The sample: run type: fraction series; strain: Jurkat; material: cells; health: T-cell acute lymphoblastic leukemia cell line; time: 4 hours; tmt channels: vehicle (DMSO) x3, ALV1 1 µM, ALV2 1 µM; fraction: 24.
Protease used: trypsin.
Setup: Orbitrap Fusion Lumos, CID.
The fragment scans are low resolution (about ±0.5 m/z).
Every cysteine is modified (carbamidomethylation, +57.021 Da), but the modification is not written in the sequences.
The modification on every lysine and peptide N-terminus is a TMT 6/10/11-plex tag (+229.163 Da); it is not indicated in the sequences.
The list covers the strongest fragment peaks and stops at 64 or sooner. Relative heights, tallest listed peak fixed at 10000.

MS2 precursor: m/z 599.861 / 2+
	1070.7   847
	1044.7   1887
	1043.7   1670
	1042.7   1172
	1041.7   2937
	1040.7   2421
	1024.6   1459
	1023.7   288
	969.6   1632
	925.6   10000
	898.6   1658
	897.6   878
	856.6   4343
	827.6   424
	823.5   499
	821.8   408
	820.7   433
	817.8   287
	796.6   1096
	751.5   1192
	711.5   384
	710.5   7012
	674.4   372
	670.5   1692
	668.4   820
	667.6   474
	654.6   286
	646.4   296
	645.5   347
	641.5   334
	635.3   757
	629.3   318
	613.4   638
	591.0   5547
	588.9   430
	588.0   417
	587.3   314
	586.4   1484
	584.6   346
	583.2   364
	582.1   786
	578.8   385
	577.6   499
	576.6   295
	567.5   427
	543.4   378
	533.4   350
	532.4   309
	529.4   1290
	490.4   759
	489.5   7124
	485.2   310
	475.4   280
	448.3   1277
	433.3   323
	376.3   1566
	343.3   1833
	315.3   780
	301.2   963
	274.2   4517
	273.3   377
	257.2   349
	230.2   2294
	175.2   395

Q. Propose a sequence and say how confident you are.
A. LWGPLEVR
Probability correct: 0.98

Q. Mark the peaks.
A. b6 = 925.6, p-H2O^2 = 591.0, y2 = 274.2, y7 = 856.6, b1 = 343.3, y6 = 670.5, b3 = 586.4, b7 = 1024.6, b2 = 529.4, b5 = 796.6, a6 = 897.6, a1 = 315.3, y5 = 613.4, y1 = 175.2, y2-NH3 = 257.2, b3 13C = 587.3

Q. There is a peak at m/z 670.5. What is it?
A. That's y6 at m/z 670.5, in other words the last 6 residues (GPLEVR), charge 1+.